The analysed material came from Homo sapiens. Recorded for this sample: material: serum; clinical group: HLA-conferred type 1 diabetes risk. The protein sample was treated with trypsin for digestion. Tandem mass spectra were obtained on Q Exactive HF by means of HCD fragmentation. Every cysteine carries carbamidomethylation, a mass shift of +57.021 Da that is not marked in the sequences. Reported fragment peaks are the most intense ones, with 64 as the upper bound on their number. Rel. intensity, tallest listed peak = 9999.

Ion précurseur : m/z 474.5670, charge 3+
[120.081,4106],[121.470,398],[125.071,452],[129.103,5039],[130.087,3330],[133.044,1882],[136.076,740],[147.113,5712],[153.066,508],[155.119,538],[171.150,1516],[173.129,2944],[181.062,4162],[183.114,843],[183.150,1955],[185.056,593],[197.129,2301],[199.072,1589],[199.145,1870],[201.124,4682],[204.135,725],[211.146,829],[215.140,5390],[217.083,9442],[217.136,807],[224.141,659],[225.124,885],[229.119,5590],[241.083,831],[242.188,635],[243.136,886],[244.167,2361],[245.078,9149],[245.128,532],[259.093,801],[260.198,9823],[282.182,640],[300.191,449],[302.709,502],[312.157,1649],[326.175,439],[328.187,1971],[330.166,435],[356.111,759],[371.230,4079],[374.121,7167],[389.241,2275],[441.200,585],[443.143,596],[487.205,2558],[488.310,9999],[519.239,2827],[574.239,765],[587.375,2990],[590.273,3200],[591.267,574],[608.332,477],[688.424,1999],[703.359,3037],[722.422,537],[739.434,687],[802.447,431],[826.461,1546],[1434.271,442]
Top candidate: DEELSCTVVELK - high, 99%
Modified residues: only the fixed ones
Formula: C59H100N14O24S
Monoisotopic mass: 1420.6756 Da
Share of listed intensity explained: 74%
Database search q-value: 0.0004
Source protein: Alpha-1-antichymotrypsin (SERPINA3, P01011)
Protein positions: 256-267
Neutral mass: 1420.679 Da
Residues the ladder does not order: D1-E2
Matched peaks:
y1 147.113
y2 260.198
y3 389.241
y4 488.310
y5 587.375
y6 688.424
b2 245.078
b3 374.121
b4 487.205
b5 574.239
y1-H2O 129.103
y1-NH3 130.087
y2-H2O 242.188
y3-H2O 371.230
b3-H2O 356.111
a2 217.083
internal-VV-CO 171.150
internal-LS-CO 173.129
internal-LS-H2O 183.114
internal-VV 199.145
internal-LS 201.124
internal-EL-CO 215.140
internal-EL-H2O 225.124
internal-VE 229.119
internal-EE-H2O 241.083
internal-EL 243.136
internal-EE 259.093
internal-TVV-H2O 282.182
internal-TVV 300.191
internal-ELS-H2O 312.157
internal-VVE 328.187
internal-ELS 330.166
immonium C(cam) 133.044